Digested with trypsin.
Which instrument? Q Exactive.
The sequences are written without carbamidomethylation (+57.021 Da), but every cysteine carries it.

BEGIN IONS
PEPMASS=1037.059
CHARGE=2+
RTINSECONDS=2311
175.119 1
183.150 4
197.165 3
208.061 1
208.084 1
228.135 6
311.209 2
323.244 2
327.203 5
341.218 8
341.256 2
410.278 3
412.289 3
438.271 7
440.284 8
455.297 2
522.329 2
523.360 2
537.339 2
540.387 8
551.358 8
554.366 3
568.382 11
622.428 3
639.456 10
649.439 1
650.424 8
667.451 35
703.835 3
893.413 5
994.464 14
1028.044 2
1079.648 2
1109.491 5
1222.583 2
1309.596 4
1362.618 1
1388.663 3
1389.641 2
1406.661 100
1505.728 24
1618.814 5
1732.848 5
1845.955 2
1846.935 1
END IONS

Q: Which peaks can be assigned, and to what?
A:
* 175.119 = y1
* 893.413 = y8
* 994.464 = y9
* 1109.491 = y10
* 1222.583 = y11
* 1309.596 = y12
* 1406.661 = y13
* 703.835 = y13^2+
* 1505.728 = y14
* 1618.814 = y15
* 1732.848 = y16
* 1845.955 = y17
* 341.256 = b3
* 455.297 = b4
* 568.382 = b5
* 667.451 = b6
* 1079.648 = b10
* 1388.663 = y13-18
* 1389.641 = y13-17
* 323.244 = b3-18
* 438.271 = b4-17
* 551.358 = b5-17
* 649.439 = b6-18
* 650.424 = b6-17
* 540.387 = a5
* 639.456 = a6
* 1028.044 = precursor-18^2+
* 228.135 = internal-LN
* 327.203 = internal-VLN
* 341.218 = internal-LNI
* 440.284 = internal-VLNI

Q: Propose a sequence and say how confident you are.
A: KVLNIVPSLDTPTCATSTR
Assignment confidence: 0.99
Close rivals: none